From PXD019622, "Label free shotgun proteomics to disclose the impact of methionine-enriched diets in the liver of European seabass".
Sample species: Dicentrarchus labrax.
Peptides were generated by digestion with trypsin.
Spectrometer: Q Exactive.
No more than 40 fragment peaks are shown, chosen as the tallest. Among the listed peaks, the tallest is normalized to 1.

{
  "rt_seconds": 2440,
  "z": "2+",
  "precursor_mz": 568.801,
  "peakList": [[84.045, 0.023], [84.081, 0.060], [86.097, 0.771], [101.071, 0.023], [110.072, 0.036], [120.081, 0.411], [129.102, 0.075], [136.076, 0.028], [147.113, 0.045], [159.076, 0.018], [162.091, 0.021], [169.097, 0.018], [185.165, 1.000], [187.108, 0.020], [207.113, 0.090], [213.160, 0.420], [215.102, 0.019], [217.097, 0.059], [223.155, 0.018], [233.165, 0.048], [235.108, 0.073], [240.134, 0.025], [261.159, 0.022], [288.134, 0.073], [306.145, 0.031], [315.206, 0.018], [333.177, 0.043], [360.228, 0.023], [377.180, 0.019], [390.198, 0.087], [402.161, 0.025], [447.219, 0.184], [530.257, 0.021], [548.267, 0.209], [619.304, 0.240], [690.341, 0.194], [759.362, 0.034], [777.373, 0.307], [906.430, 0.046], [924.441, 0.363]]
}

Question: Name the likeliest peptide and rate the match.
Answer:
1. VIFSAATGGGEK (confidence 99%)

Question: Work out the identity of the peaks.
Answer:
84.045	imm E-H2O
84.081	imm K-NH3
86.097	imm L/I
120.081	imm F
129.102	y1-H2O
147.113	y1
159.076	SA internal
185.165	a2
207.113	FS-CO internal
213.160	b2
217.097	FS-H2O internal
233.165	IF-CO internal
235.108	FS internal
261.159	IF internal
288.134	FSA-H2O internal
306.145	FSA internal
333.177	y3
360.228	b3
377.180	FSAA internal
390.198	y4
447.219	y5
530.257	y6-H2O
548.267	y6
619.304	y7
690.341	y8
759.362	y9-H2O
777.373	y9
906.430	y10-H2O
924.441	y10